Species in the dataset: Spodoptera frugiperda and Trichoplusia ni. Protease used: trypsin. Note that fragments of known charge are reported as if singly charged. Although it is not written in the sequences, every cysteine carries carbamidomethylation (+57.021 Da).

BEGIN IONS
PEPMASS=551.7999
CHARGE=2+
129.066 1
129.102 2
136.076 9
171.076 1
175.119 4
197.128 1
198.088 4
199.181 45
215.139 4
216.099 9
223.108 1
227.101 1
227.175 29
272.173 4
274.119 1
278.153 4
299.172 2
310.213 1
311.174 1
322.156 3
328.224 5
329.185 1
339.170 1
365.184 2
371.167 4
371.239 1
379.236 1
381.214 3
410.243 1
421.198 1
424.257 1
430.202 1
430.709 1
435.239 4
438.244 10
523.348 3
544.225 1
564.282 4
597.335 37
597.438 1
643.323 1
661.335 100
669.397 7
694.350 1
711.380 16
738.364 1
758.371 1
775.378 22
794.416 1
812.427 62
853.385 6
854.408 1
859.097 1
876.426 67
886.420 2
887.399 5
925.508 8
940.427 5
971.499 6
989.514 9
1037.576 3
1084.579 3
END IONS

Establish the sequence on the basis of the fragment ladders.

The neutral mass is 1101.585 Da for the 2+ precursor at m/z 551.7999.

From a start of water plus a proton (19.018), the y ions read from the C-terminal end:
y1 175.119: +156.101 = R
y2 322.156: +147.037 = M(+15.99)
y3 435.239: +113.083 = L/I
y4 564.282: +129.043 = E
y5 661.335: +97.053 = P
y6 775.378: +114.043 = N
y7 876.426: +101.048 = T
y8 989.514: +113.088 = L/I
From the final y ion to the full peptide (MH+): 113.08 = L/I

b ladder, read from the N-terminal end, beginning with a proton (1.007):
b2 227.175: +226.168 = tentatively L/I + L/I
b3 328.224: +101.049 = T

The peptide assignment is ILTNPEIM[Oxidation]R, for which the calculated mass is 1101.585 Da. These steps cannot tell L from I.

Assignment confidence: firm
Annotation: 175.119 is y1; 197.128 is int(LT-H2O); 198.088 is int(TN-H2O); 199.181 is a2; 215.139 is int(LT); 216.099 is int(TN); 227.101 is int(PE); 227.175 is b2; 310.213 is b3-H2O; 311.174 is int(LTN-H2O); 322.156 is y2; 328.224 is b3; 329.185 is int(LTN); 371.239 is y3-CH4SO; 424.257 is b4-H2O; 430.202 is y7-NH3^2; 435.239 is y3; 564.282 is y4; 597.335 is y5-CH4SO; 643.323 is y5-H2O; 661.335 is y5; 711.380 is y6-CH4SO; 775.378 is y6; 812.427 is y7-CH4SO; 876.426 is y7; 925.508 is y8-CH4SO; 971.499 is y8-H2O; 989.514 is y8